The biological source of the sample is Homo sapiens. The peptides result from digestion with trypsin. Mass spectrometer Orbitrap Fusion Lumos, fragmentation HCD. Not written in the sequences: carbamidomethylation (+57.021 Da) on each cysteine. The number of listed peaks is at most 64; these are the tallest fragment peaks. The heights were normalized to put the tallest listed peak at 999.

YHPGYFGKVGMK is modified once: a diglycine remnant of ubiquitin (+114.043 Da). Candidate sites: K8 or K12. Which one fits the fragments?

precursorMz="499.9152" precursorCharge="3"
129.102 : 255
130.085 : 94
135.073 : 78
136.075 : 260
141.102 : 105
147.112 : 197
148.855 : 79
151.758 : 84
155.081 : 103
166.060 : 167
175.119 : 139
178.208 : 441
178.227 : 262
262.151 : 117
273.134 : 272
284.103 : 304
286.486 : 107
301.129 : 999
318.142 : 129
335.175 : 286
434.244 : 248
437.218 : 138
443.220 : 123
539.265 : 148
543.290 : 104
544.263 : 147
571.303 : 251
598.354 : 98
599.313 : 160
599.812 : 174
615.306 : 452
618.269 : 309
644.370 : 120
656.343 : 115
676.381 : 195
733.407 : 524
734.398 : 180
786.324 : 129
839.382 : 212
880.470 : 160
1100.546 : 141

Evidence: y1+ at 147.112, y3+ at 335.175 and y4+ at 434.244. Fits K8. Does not fit K12. Site assignment: K8 (YHPGYFGK[GG]VGMK).

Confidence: 99%
Matched peaks: {"y1+": 147.11, "y3+": 335.18, "y4+": 434.24, "y5+": 676.38, "y6+": 733.41, "y7+": 880.47, "y9+": 1100.55, "y10++": 599.31, "b2+": 301.13, "b5+": 618.27, "y1-H2O+": 129.10, "y1-NH3+": 130.09, "y3-NH3+": 318.14, "a2+": 273.13, "internal PG": 155.08, "Imm-Y": 136.08, "y10++ 13C": 599.81}